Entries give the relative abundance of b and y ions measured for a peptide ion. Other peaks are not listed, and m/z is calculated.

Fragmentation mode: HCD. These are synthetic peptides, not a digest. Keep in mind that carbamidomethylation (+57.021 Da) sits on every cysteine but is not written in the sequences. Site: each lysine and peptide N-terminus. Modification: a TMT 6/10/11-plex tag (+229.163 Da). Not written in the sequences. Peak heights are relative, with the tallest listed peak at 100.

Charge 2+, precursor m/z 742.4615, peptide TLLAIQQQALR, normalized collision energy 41
mz:175.12, y:54, ion:y1; mz:288.20, y:7, ion:y2
mz:331.22, y:60, ion:b1; mz:359.24, y:9, ion:y3
mz:444.30, y:55, ion:b2; mz:487.30, y:7, ion:y4
mz:557.39, y:57, ion:b3; mz:615.36, y:9, ion:y5
mz:628.42, y:100, ion:b4; mz:741.51, y:46, ion:b5
mz:743.42, y:14, ion:y6; mz:856.50, y:15, ion:y7
mz:869.57, y:22, ion:b6; mz:927.54, y:31, ion:y8
mz:997.62, y:8, ion:b7; mz:1040.62, y:28, ion:y9
mz:1125.68, y:3, ion:b8; mz:1153.71, y:23, ion:y10
mz:1196.72, y:2, ion:b9

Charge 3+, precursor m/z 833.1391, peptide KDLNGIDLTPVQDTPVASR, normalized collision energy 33
mz:175.12, y:4, ion:y1; mz:262.15, y:2, ion:y2
mz:294.22, y:1, ion:b1^2; mz:333.19, y:2, ion:y3
mz:351.73, y:19, ion:b2^2; mz:408.27, y:3, ion:b3^2
mz:465.29, y:8, ion:b4^2; mz:493.81, y:18, ion:b5^2
mz:529.31, y:10, ion:y5; mz:535.29, y:11, ion:y10^2
mz:550.35, y:14, ion:b6^2; mz:585.81, y:3, ion:y11^2
mz:587.43, y:2, ion:b1; mz:607.86, y:100, ion:b7^2
mz:630.36, y:25, ion:y6; mz:664.40, y:32, ion:b8^2
mz:702.46, y:3, ion:b2; mz:714.93, y:32, ion:b9^2
mz:745.38, y:8, ion:y7; mz:763.45, y:2, ion:b10^2
mz:812.99, y:2, ion:b11^2; mz:873.44, y:11, ion:y8
mz:929.58, y:1, ion:b4; mz:934.53, y:2, ion:b13^2
mz:972.51, y:4, ion:y9; mz:986.60, y:2, ion:b5
mz:1069.56, y:34, ion:y10; mz:1099.69, y:2, ion:b6
mz:1170.61, y:7, ion:y11; mz:1214.71, y:4, ion:b7
mz:1283.70, y:3, ion:y12; mz:1327.80, y:2, ion:b8
mz:1398.72, y:2, ion:y13; mz:1428.85, y:2, ion:b9

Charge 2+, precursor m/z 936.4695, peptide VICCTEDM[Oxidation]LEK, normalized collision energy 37
mz:329.24, y:100, ion:b1; mz:376.28, y:62, ion:y1
mz:442.32, y:50, ion:b2; mz:505.32, y:28, ion:y2
mz:602.35, y:21, ion:b3; mz:618.40, y:18, ion:y3
mz:762.38, y:13, ion:b4; mz:765.44, y:4, ion:y4
mz:863.43, y:11, ion:b5; mz:880.46, y:2, ion:y5
mz:992.47, y:14, ion:b6; mz:1009.51, y:2, ion:y6
mz:1107.50, y:50, ion:b7; mz:1254.54, y:2, ion:b8
mz:1270.59, y:1, ion:y8; mz:1367.62, y:7, ion:b9
mz:1430.62, y:1, ion:y9; mz:1496.66, y:1, ion:b10

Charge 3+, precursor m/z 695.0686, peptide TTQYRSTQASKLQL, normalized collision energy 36
mz:260.16, y:19, ion:y2; mz:331.22, y:41, ion:b1
mz:432.27, y:32, ion:b2; mz:440.25, y:54, ion:b5^2
mz:483.76, y:17, ion:b6^2; mz:534.29, y:15, ion:b7^2
mz:560.32, y:100, ion:b3; mz:598.32, y:22, ion:b8^2
mz:677.35, y:12, ion:b10^2; mz:723.39, y:39, ion:b4
mz:730.50, y:34, ion:y4; mz:762.44, y:19, ion:y11^2
mz:817.53, y:73, ion:y5; mz:826.47, y:19, ion:y12^2
mz:855.98, y:14, ion:b11^2; mz:876.99, y:71, ion:y13^2
mz:888.57, y:63, ion:y6; mz:1016.63, y:12, ion:y7
mz:1117.68, y:22, ion:y8; mz:1204.71, y:36, ion:y9

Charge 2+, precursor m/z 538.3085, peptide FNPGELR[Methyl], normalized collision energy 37
mz:189.13, y:71, ion:y1; mz:302.22, y:100, ion:y2
mz:377.24, y:32, ion:b1; mz:488.28, y:3, ion:y4
mz:491.28, y:61, ion:b2; mz:585.34, y:27, ion:y5
mz:588.33, y:3, ion:b3; mz:645.36, y:19, ion:b4
mz:699.38, y:19, ion:y6; mz:774.40, y:77, ion:b5
mz:887.48, y:13, ion:b6

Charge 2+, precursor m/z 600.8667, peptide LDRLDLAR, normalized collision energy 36
mz:175.12, y:81, ion:y1; mz:343.25, y:7, ion:b1
mz:359.24, y:100, ion:y3; mz:372.23, y:23, ion:y6^2
mz:421.75, y:28, ion:b5^2; mz:458.28, y:38, ion:b2
mz:478.29, y:6, ion:b6^2; mz:513.81, y:18, ion:b7^2
mz:587.35, y:15, ion:y5; mz:743.45, y:15, ion:y6
mz:842.49, y:75, ion:b5; mz:955.58, y:5, ion:b6
mz:1026.61, y:33, ion:b7

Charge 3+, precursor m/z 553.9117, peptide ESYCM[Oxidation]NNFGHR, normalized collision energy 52
mz:156.59, y:3, ion:y2^2; mz:175.12, y:54, ion:y1
mz:185.10, y:2, ion:y3^2; mz:312.18, y:12, ion:y2
mz:359.21, y:60, ion:b1; mz:369.20, y:23, ion:y3
mz:446.24, y:100, ion:b2; mz:516.27, y:13, ion:y4
mz:609.31, y:30, ion:b3; mz:630.31, y:6, ion:y5
mz:744.35, y:4, ion:y6; mz:769.34, y:8, ion:b4

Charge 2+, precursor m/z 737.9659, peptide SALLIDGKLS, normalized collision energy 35
mz:317.20, y:40, ion:b1; mz:388.24, y:52, ion:b2
mz:501.32, y:81, ion:b3; mz:576.39, y:6, ion:y3
mz:614.41, y:68, ion:b4; mz:628.90, y:45, ion:b8^2
mz:633.41, y:100, ion:y4; mz:685.44, y:33, ion:b9^2
mz:727.49, y:30, ion:b5; mz:748.44, y:37, ion:y5
mz:842.52, y:63, ion:b6; mz:861.52, y:31, ion:y6
mz:899.54, y:5, ion:b7; mz:974.61, y:22, ion:y7
mz:1087.69, y:9, ion:y8; mz:1158.73, y:4, ion:y9

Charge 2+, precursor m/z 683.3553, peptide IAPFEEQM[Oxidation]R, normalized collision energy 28
mz:175.12, y:28, ion:y1; mz:322.15, y:2, ion:y2
mz:343.25, y:98, ion:b1; mz:414.29, y:100, ion:b2
mz:450.21, y:15, ion:y3; mz:476.71, y:2, ion:y7^2
mz:511.34, y:2, ion:b3; mz:512.23, y:2, ion:y8^2
mz:579.26, y:12, ion:y4; mz:658.41, y:12, ion:b4
mz:708.30, y:2, ion:y5; mz:787.46, y:23, ion:b5
mz:855.37, y:1, ion:y6; mz:916.50, y:17, ion:b6
mz:952.42, y:17, ion:y7; mz:1023.46, y:17, ion:y8
mz:1044.56, y:8, ion:b7; mz:1191.59, y:2, ion:b8

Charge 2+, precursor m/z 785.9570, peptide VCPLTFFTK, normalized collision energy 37
mz:329.24, y:100, ion:b1; mz:376.28, y:50, ion:y1
mz:477.32, y:52, ion:y2; mz:489.27, y:99, ion:b2
mz:541.83, y:1, ion:y7^2; mz:586.32, y:9, ion:b3
mz:621.84, y:4, ion:y8^2; mz:624.39, y:53, ion:y3
mz:699.41, y:30, ion:b4; mz:771.46, y:47, ion:y4
mz:800.45, y:34, ion:b5; mz:872.51, y:43, ion:y5
mz:947.52, y:21, ion:b6; mz:985.59, y:10, ion:y6
mz:1082.64, y:60, ion:y7; mz:1094.59, y:14, ion:b7
mz:1195.64, y:7, ion:b8; mz:1242.68, y:36, ion:y8

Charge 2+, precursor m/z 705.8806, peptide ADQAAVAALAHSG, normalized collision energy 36
mz:163.07, y:1, ion:y2; mz:300.13, y:88, ion:y3
mz:301.21, y:8, ion:b1; mz:371.17, y:20, ion:y4
mz:416.23, y:36, ion:b2; mz:484.25, y:6, ion:y5
mz:544.29, y:16, ion:b3; mz:555.29, y:5, ion:y6
mz:615.33, y:33, ion:b4; mz:624.85, y:8, ion:b11^2
mz:626.33, y:3, ion:y7; mz:668.36, y:9, ion:b12^2
mz:686.37, y:95, ion:b5; mz:785.44, y:68, ion:b6
mz:856.47, y:69, ion:b7; mz:927.51, y:100, ion:b8
mz:1040.59, y:46, ion:b9; mz:1111.63, y:44, ion:b10

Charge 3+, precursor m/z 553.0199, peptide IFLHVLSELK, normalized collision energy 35
mz:343.25, y:4, ion:b1; mz:370.74, y:100, ion:b4^2
mz:376.28, y:23, ion:y1; mz:420.27, y:26, ion:b5^2
mz:476.81, y:5, ion:b6^2; mz:489.36, y:23, ion:y2
mz:490.32, y:13, ion:b2; mz:520.33, y:4, ion:b7^2
mz:527.83, y:1, ion:y7^2; mz:584.85, y:2, ion:b8^2
mz:603.41, y:88, ion:b3; mz:618.40, y:20, ion:y3
mz:705.43, y:52, ion:y4; mz:740.47, y:21, ion:b4
mz:818.52, y:44, ion:y5; mz:839.53, y:2, ion:b5
mz:917.59, y:8, ion:y6